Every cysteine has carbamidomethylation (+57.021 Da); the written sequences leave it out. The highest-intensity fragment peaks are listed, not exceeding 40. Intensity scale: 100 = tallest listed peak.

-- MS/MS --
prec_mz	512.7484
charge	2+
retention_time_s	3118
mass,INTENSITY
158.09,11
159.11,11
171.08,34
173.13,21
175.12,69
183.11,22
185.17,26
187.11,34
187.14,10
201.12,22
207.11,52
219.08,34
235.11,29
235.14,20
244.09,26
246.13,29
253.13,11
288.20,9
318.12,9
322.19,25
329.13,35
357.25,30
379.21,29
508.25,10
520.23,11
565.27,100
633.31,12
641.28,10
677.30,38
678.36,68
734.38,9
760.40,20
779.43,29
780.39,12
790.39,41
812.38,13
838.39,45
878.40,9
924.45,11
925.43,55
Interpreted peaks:
* 565.27 = y5
* 175.12 = y1
* 678.36 = y6
* 925.43 = y8
* 838.39 = y7
* 329.13 = b3-H2O
* 187.11 = b2
* 379.21 = y3
* 244.09 = int. GEG
* 322.19 = y2
* 159.11 = a2
* 158.09 = y1-NH3
* 508.25 = y4
Candidate sequences:
1. VSCLGEGFR (prob. 0.99)
Modifications: only the fixed ones | Precursor mass error: +1.4 ppm | Bond coverage: 8 of 8 | Neutral mass: 1023.482 Da | Peptide ends: one end was not made by the enzyme

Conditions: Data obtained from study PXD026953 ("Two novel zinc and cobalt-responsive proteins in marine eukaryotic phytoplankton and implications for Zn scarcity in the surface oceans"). Experimental condition: organism: Thalassiosira pseudonana; strain: CCMP1335; material: whole cells; treatment: cobalt added (no zinc); time: log phase; medium: EDTA-buffered trace metal seawater medium. Proteolysis was carried out with trypsin. MS used: Q Exactive.